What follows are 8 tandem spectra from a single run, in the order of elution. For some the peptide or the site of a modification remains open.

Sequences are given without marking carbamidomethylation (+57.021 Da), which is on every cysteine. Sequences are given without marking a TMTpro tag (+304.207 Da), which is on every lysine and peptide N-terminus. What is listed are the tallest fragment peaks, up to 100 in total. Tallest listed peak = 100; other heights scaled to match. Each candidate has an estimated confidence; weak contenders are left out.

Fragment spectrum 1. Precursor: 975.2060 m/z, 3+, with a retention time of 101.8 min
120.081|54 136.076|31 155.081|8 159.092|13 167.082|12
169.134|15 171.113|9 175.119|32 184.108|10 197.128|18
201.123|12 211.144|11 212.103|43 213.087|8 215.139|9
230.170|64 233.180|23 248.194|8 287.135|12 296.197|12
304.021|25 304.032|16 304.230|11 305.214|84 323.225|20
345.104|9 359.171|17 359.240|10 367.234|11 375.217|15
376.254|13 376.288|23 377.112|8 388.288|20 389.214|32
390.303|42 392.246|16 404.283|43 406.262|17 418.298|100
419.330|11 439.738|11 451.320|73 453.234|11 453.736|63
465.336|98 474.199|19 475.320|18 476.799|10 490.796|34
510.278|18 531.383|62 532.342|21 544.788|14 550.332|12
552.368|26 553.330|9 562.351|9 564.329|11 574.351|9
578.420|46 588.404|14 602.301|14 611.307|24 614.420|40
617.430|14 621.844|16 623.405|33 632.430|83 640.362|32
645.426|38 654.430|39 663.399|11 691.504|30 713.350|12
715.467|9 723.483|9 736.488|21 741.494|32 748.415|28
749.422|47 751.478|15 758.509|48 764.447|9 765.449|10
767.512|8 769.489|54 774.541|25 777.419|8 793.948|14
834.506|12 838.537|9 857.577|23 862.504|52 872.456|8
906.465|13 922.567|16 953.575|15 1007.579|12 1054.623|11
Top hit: VAGLLVLNYSHDYN[+0.9840]HWLATK, weak, 55% or VAGLLVLNYSHDYNHWLATK as its M+1 isotope, very weak, 30%
Deamidation and a 13C precursor both add about 1 Da.
Peak labels for the leading candidate:
- imm. Y, 136.08
- imm. W, 159.09
- whole tag, 305.21
- a1, 376.29
- b1, 404.28
- y1, 451.32
- b2, 475.32
- b3, 532.34
- y2, 552.37
- a4, 617.43
- y3, 623.41
- b4, 645.43
- y4, 736.49
- b5, 758.51
- b12(2+), 793.95
- b6, 857.58
- y5, 922.57

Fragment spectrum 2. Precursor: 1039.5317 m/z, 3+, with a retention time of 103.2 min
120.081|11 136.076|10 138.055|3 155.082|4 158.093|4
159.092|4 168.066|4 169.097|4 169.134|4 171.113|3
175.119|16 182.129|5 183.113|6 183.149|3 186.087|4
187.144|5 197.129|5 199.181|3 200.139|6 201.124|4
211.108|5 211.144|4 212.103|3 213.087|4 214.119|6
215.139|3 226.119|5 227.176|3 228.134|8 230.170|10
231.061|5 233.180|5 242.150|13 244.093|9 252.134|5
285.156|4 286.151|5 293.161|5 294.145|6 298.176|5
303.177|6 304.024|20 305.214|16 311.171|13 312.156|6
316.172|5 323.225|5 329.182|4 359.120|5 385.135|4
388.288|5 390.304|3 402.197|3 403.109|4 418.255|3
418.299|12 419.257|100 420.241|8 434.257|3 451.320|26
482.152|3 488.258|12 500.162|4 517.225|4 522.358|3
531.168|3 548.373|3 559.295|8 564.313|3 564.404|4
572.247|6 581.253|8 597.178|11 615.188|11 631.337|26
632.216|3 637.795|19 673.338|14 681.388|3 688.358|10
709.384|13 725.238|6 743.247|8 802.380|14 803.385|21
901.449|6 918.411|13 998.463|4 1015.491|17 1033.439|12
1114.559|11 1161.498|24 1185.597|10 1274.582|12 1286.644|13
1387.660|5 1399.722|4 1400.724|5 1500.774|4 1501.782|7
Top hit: NPDGDDDQLIQVTITAVNVENAGQQR as its M+2 isotope, very strong, 99%
Order not fixed by the main ion series: P2-D3, Q11-V12, G23-Q24
Peak labels:
- y1-17, 158.09
- int AV, 171.11
- y1, 175.12
- int VT-18, 183.11
- int NA, 186.09
- int TI-28, 187.14
- int TI-18, 197.13
- int LI-28, 199.18
- int QV-28, 200.14
- int VT, 201.12
- int PD, 213.09
- int VN, 214.12
- int TI, 215.14
- int LI, 227.18
- int QV, 228.13
- int DD, 231.06
- int QL, 242.15
- int DQ, 244.09
- int AVN, 285.16
- y2-17, 286.15
- y2, 303.18
- whole tag, 305.21
- int QVT-18, 311.17
- int QVT, 329.18
- int DDQ, 359.12
- int PDGD, 385.14
- int DGDD, 403.11
- b1, 419.26
- y4, 488.26
- int PDGDD, 500.16
- y5, 559.30
- int PDGDDD, 615.19
- b3, 631.34
- y6, 673.34
- b4, 688.36
- y7, 802.38
- b5, 803.39
- y8, 901.45
- b6, 918.41
- y9-17, 998.46
- y9, 1015.49
- b7, 1033.44
- y10, 1114.56
- b8, 1161.50
- y11, 1185.60
- b9, 1274.58
- y12, 1286.64
- b10, 1387.66
- y13, 1399.72
- y13 M+1, 1400.72
- y14, 1500.77
- y14 M+1, 1501.78

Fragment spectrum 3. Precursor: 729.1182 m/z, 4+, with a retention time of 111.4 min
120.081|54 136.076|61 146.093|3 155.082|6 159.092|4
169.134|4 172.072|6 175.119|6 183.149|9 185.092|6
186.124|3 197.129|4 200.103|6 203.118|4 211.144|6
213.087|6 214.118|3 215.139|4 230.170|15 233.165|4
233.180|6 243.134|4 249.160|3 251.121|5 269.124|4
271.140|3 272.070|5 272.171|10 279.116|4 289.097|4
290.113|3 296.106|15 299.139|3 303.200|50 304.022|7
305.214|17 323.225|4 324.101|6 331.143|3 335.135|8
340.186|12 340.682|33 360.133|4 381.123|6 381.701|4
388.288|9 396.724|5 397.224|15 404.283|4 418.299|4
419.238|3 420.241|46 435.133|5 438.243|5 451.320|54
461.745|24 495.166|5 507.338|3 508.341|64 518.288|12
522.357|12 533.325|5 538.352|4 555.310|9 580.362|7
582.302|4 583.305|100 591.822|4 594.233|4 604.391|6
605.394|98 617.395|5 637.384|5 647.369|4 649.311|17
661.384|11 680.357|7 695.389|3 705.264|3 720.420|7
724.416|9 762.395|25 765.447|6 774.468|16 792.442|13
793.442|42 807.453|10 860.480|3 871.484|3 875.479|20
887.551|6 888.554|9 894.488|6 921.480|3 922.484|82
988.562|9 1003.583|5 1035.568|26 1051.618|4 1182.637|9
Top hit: DYPLELFMAQCYGNVSDPGK as its M+1 isotope, very strong, 98%
Order not fixed by the main ion series: M8-V15
Peak labels:
- imm. F, 120.08
- imm. Y, 136.08
- int PG, 155.08
- int GN, 172.07
- int PL-28, 183.15
- int DP-28, 185.09
- int NV-28, 186.12
- int AQ, 200.10
- int PL, 211.14
- int DP, 213.09
- int NV, 214.12
- int LE-28, 215.14
- int LE, 243.13
- int FM-28, 251.12
- int GNV, 271.14
- int FM, 279.12
- int QC, 289.10
- int CY-28, 296.11
- y3(2+), 303.20
- whole tag, 305.21
- int CY, 324.10
- int MAQ, 331.14
- int YGN, 335.14
- int PLE, 340.19
- int AQC, 360.13
- int CYG, 381.12
- b1, 420.24
- y1, 451.32
- int CYGN, 495.17
- y2, 508.34
- a2, 555.31
- b2, 583.31
- y3, 605.39
- b3, 680.36
- y4, 720.42
- a4, 765.45
- b4, 793.44
- y5, 807.45
- a5, 894.49
- b5, 922.48
- b6, 1035.57
- b7, 1182.64

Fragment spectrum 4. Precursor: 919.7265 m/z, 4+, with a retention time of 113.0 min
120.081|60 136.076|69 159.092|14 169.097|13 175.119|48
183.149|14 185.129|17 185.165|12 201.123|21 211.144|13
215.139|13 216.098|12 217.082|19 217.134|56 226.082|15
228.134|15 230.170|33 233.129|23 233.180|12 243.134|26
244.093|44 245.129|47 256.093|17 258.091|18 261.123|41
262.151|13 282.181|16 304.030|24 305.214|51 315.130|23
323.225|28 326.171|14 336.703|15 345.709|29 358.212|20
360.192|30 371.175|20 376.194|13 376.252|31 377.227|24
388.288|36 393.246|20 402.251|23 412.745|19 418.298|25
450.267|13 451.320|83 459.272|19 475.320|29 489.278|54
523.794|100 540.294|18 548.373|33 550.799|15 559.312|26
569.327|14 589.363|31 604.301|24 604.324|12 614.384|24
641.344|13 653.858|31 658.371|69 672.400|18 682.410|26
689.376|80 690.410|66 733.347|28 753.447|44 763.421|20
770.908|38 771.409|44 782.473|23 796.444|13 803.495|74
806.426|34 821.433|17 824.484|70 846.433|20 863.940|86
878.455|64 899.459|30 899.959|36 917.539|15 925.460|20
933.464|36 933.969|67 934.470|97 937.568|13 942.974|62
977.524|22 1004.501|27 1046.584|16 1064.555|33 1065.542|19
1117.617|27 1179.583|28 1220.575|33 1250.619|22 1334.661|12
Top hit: ASFRPTDQVAYADASPFLVLSEASLEDLNSR as its M+2 isotope, very strong, 99%
Order not fixed by the main ion series: S2-D7, P16-L20, S21-E22
Peak labels:
- imm. F, 120.08
- imm. Y, 136.08
- y1, 175.12
- y2, 262.15
- whole tag, 305.21
- int PFL, 358.21
- y3, 376.19
- b1, 376.25
- y4, 489.28
- b7(2+), 540.29
- y5, 604.30
- b8(2+), 604.32
- b9(2+), 653.86
- b10(2+), 689.38
- y6, 733.35
- b11(2+), 770.91
- b11(2+) M+1, 771.41
- b12(2+), 806.43
- y7, 846.43
- b13(2+), 863.94
- b14(2+), 899.46
- b14(2+) M+1, 899.96
- y8, 933.46
- b15-18(2+), 933.97
- b15-18(2+) M+1, 934.47
- b15(2+), 942.97
- y9, 1004.50
- y11, 1220.58

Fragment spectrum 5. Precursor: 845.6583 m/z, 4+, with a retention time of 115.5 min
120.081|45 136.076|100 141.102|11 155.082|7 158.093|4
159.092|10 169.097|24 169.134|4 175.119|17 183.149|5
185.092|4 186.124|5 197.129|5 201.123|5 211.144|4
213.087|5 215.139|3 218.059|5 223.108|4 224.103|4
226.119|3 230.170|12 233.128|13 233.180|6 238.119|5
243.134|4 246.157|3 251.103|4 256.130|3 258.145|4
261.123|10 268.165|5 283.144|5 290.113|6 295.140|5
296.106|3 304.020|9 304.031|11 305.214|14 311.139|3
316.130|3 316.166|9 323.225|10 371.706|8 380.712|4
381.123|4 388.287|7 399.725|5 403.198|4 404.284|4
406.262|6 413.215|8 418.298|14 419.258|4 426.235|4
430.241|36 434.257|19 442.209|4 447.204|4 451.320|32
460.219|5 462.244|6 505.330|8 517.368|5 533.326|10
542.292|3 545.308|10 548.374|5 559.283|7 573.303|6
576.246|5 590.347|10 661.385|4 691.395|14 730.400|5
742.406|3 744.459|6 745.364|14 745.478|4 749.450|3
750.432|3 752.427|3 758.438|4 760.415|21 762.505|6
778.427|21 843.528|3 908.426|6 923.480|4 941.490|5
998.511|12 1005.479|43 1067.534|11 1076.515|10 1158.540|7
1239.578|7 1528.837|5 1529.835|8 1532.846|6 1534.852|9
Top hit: EVGTSYGCYFVPAFSGLYAPYWEPSAR as its M+1 isotope, very strong, 99%
Order not fixed by the main ion series: Y9-L17, P24-S25
Peak labels:
- imm. F, 120.08
- imm. Y, 136.08
- int PA-28, 141.10
- y1-17, 158.09
- imm. W, 159.09
- int PA, 169.10
- int VP-28, 169.13
- y1, 175.12
- int PS, 185.09
- int VP, 197.13
- int GC, 218.06
- int SY-28, 223.11
- int PY-28, 233.13
- int PSA-18, 238.12
- y2, 246.16
- int SY, 251.10
- int PSA, 256.13
- int VGT, 258.15
- int PY, 261.12
- int VPA, 268.17
- int YF-28, 283.14
- whole tag, 305.21
- int YF, 311.14
- int WE, 316.13
- y3-17, 316.17
- int YGC, 381.12
- int PAFS, 403.20
- a1, 406.26
- y4-17, 413.22
- y4, 430.24
- b1, 434.26
- int PYW, 447.20
- int PAFSG, 460.22
- a2, 505.33
- b2, 533.33
- y5, 559.28
- int PAFSGL, 573.30
- int PYWE, 576.25
- b3, 590.35
- b4, 691.40
- y6, 745.36
- a5, 750.43
- b5-18, 760.42
- b5, 778.43
- y7, 908.43
- b6-18, 923.48
- b6, 941.49
- b7, 998.51
- y8, 1005.48
- y9, 1076.52
- b8, 1158.54
- y10, 1239.58

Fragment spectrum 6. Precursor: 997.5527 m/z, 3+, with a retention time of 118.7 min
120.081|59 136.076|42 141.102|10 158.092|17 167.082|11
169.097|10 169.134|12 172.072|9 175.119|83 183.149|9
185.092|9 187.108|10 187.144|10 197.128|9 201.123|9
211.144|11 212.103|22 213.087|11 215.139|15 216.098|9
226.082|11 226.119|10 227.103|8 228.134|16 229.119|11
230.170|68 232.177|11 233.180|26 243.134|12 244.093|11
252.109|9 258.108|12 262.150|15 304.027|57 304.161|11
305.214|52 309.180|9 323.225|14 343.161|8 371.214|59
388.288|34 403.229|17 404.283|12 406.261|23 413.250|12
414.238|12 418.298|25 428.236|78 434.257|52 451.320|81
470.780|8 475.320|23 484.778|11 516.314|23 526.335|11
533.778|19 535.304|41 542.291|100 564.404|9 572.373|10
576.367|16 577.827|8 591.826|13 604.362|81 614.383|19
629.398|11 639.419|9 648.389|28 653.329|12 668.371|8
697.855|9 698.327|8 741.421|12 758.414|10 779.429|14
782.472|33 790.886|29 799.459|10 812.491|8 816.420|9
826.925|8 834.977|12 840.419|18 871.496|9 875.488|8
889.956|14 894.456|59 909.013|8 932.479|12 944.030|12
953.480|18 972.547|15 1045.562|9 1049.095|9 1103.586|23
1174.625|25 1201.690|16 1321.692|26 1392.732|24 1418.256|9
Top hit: ETLMDLGTKAFAMTNQILVER as its M+1 isotope, very strong, 99%
Order not fixed by the main ion series: L6-K9, N15-Q16
Peak labels:
- imm. F, 120.08
- y1-17, 158.09
- y1, 175.12
- y2, 304.16
- whole tag, 305.21
- y3, 403.23
- a1, 406.26
- b1, 434.26
- y4, 516.31
- b2, 535.30
- y5, 629.40
- b3, 648.39
- b4, 779.43
- b9(2+), 799.46
- b10(2+), 834.98
- y7, 871.50
- b5, 894.46
- b12(2+), 944.03
- y8, 972.55
- y9, 1103.59
- y10, 1174.63
- y11, 1321.69
- y12, 1392.73

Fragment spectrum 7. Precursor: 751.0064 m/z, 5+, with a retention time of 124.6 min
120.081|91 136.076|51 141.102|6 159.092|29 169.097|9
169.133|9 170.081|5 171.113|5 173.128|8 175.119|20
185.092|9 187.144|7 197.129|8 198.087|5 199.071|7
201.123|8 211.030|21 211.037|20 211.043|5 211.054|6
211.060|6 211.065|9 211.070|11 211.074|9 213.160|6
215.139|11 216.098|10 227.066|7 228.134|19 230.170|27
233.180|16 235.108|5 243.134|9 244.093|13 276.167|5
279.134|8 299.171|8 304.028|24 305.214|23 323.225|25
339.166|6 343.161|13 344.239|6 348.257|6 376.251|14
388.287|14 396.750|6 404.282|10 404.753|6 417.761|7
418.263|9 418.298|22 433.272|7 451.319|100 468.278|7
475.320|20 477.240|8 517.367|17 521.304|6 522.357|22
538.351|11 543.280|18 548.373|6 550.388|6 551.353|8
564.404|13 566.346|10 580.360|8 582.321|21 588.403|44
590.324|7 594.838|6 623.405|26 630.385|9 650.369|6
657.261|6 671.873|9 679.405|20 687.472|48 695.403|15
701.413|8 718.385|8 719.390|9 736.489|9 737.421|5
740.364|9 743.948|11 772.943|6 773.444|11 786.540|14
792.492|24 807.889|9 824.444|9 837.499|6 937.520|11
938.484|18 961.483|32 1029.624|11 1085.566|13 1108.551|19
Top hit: YNLENFMVINAVAFDHADPSIFTVLTAK as its M+2 isotope, strong, 90%
Order not fixed by the main ion series: M7-V24
Peak labels:
- imm. F, 120.08
- imm. Y, 136.08
- int INA, 299.17
- whole tag, 305.21
- y1, 451.32
- b1, 468.28
- y2, 522.36
- b2, 582.32
- y3, 623.41
- b3, 695.40
- y4, 736.49
- b4, 824.44
- b5, 938.48
- b6, 1085.57

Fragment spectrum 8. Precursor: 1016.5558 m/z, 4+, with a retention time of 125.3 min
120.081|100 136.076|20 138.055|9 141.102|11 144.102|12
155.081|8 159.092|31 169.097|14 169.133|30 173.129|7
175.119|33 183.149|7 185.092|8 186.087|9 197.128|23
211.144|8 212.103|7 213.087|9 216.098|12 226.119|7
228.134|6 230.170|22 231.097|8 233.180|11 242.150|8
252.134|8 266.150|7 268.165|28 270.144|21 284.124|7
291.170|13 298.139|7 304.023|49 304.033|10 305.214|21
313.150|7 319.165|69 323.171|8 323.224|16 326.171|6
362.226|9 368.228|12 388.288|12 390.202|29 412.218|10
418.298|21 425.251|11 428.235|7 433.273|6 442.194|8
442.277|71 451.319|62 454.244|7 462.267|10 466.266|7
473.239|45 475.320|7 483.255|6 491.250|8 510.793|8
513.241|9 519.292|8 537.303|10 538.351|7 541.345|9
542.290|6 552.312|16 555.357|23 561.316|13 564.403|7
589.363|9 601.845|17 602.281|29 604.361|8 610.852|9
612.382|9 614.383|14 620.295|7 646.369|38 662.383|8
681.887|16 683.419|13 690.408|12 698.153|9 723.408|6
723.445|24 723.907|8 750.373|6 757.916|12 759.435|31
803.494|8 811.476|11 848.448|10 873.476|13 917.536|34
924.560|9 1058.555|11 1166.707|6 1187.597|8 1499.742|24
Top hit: LHPAPEATVAATCAFPSVQAAVDSTVQILQAAVPVAR as its M+2 isotope, strong, 90%
Order not fixed by the main ion series: P3-A4, P5-A7, T12-I28, P34-A36
Peak labels:
- imm. F, 120.08
- y1, 175.12
- int VAA, 242.15
- int PAP, 266.15
- int AVP, 268.17
- int APE, 298.14
- whole tag, 305.21
- b4(2+), 362.23
- int PSVQ, 412.22
- b1, 418.30
- y4-17, 425.25
- y4, 442.28
- b6-18(2+), 466.27
- int PSVQA, 483.26
- b7(2+), 510.79
- y5, 541.35
- b8-18(2+), 552.31
- b2, 555.36
- b8(2+), 561.32
- b9-18(2+), 601.85
- b9(2+), 610.85
- y6, 612.38
- b10(2+), 646.37
- b11(2+), 681.89
- y7, 683.42
- b12-18(2+), 723.41
- b4, 723.45
- b12-18(2+) M+1, 723.91
- y8, 811.48
- y9, 924.56

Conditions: Species sampled: Rattus norvegicus. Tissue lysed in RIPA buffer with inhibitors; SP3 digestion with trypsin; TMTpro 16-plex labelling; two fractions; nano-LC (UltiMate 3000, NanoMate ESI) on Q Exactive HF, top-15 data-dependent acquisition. Sample conditions: strain: Wistar (RjHan:WI), male; material: liver; fraction: 2. Cleaved with trypsin. The peptide ions were fragmented by HCD; the mass spectrometer was Q Exactive HF.